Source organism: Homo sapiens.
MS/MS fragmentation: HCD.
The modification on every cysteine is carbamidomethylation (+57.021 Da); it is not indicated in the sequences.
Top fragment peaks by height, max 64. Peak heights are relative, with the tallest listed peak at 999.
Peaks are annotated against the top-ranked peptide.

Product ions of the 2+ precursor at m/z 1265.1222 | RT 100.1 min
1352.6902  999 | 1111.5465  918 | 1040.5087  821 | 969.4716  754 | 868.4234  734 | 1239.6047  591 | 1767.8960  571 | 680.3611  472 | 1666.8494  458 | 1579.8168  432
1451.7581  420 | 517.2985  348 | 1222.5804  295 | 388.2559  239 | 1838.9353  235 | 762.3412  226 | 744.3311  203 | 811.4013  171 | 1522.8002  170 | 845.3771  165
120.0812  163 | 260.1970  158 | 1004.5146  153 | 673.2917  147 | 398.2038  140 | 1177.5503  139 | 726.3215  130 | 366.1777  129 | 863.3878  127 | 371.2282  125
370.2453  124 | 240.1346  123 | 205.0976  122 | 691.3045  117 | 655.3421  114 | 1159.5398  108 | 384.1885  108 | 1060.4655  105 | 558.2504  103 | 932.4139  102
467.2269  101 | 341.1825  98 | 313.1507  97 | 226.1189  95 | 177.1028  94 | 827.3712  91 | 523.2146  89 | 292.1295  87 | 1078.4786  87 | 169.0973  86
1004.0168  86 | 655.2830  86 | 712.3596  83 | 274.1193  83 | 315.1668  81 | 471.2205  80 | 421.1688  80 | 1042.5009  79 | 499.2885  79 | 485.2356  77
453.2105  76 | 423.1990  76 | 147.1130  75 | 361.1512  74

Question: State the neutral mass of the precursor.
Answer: 2528.230 Da, obtained as 2 × (m/z − 1.00728).

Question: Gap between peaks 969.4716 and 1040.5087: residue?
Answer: That is a gap of 71.0371, so it matches alanine (A) (residue mass 71.0371).

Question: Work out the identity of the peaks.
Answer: [(1352.6902, "y12"), (1111.5465, "y10"), (1040.5087, "y9"), (969.4716, "y8"), (868.4234, "y7"), (1239.6047, "y11"), (1767.8960, "y17"), (680.3611, "y5"), (1666.8494, "y16"), (1579.8168, "y15"), (1451.7581, "y13"), (517.2985, "y4"), (1222.5804, "y11-NH3"), (388.2559, "y3"), (1838.9353, "y18"), (762.3412, "b9"), (744.3311, "b9-H2O"), (811.4013, "y6"), (1522.8002, "y14"), (845.3771, "b10-H2O"), (120.0812, "Imm-F"), (260.1970, "y2"), (1004.5146, "y20^2+ M+1"), (673.2917, "b8-H2O"), (1177.5503, "b14"), (863.3878, "b10"), (371.2282, "y3-NH3"), (370.2453, "y3-H2O"), (240.1346, "internal-PAA"), (205.0976, "b2"), (691.3045, "b8"), (1159.5398, "b14-H2O"), (1060.4655, "b13-H2O"), (932.4139, "b11-H2O"), (341.1825, "internal-PAAT"), (313.1507, "internal-SGPA"), (226.1189, "internal-GPA"), (177.1028, "a2"), (523.2146, "b6"), (292.1295, "b3"), (1078.4786, "b13"), (169.0973, "internal-PA"), (1004.0168, "y20^2+"), (274.1193, "b3-H2O"), (315.1668, "internal-SGAV"), (421.1688, "internal-YEQ"), (499.2885, "y4-H2O"), (485.2356, "internal-PAATSG"), (147.1130, "y1"), (361.1512, "b4-H2O")]

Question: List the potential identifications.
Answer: GFSSSGPAATSGAVLQAATGMYEQLK (prob. 0.99)

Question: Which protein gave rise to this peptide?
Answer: 26S proteasome non-ATPase regulatory subunit 8 (PSMD8, P48556), residues 74 to 99.